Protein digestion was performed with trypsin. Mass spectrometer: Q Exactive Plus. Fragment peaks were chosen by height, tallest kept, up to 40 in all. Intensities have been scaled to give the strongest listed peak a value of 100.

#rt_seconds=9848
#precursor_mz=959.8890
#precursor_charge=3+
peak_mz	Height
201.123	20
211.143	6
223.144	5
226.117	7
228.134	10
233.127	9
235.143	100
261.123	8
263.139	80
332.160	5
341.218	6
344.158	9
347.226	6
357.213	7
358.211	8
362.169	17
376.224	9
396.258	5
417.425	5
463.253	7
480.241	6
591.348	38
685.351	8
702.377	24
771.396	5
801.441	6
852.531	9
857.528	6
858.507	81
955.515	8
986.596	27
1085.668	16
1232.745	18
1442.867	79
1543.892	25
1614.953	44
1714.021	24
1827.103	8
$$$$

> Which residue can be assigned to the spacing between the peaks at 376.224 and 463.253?
Taking the difference yields 87.029, in agreement with serine (S), residue mass 87.032.

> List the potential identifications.
1. YVLSPYTLNLVATPLFVKPGIPFSIK: 0.99

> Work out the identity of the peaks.
347.226 is y3; 591.348 is y5; 858.507 is y8; 986.596 is y9; 1085.668 is y10; 1232.745 is y11; 1442.867 is y13; 1614.953 is y15; 1714.021 is y16; 857.528 is y16++; 1827.103 is y17; 263.139 is b2; 376.224 is b3; 463.253 is b4; 358.211 is b3-H2O; 235.143 is a2; 201.123 is internal LS; 211.143 is internal PL; 228.134 is internal LN; 233.127 is internal PY-CO; 261.123 is internal PY; 332.160 is internal PFS; 341.218 is internal LNL; 344.158 is internal PYT-H2O; 362.169 is internal PYT; 396.258 is internal KPGI; 702.377 is internal PYTLNL